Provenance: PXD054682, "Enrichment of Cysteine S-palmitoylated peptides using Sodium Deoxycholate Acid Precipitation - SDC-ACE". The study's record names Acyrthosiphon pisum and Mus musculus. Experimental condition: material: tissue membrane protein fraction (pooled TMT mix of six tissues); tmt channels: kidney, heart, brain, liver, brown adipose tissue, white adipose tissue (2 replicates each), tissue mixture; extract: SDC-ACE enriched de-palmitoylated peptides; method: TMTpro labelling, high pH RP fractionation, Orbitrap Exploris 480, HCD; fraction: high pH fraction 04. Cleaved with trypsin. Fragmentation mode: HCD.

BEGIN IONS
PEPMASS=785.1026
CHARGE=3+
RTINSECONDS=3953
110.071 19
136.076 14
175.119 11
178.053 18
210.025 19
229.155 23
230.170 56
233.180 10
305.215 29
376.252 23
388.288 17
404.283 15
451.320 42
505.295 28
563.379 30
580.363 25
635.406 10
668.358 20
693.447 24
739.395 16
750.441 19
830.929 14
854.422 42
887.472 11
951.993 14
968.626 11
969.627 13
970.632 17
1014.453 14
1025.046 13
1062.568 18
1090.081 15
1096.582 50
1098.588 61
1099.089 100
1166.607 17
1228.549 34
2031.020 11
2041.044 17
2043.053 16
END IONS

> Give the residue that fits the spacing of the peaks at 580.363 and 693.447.
That is a gap of 113.084, so it matches leucine or isoleucine (L/I) (residue mass 113.084).

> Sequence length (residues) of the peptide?
Number of residues: 12.

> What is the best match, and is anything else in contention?
(tmtpro)-AEYADC(cam)VDK(tmtpro)LEK(tmtpro)
Confidence in the match: secure

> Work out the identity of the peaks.
136.076 is Imm-Y | 305.215 is intact tag | 376.252 is b1 | 451.320 is y1 | 505.295 is b2 | 563.379 is y4 2+ | 580.363 is y2 | 668.358 is b3 | 693.447 is y3 | 739.395 is b4 | 750.441 is y7 2+ | 830.929 is b9 2+ | 854.422 is b5 | 887.472 is b10 2+ | 951.993 is b11 2+ | 1014.453 is b6 | 1228.549 is b8

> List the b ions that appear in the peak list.
b1, b2, b3, b4, b5, b6, b8, b9, b10 and b11.

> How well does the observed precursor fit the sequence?
Since the calculated m/z is 785.1012, the error works out to +1.8 ppm.

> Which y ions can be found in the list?
y1, y2, y3, y4 and y7.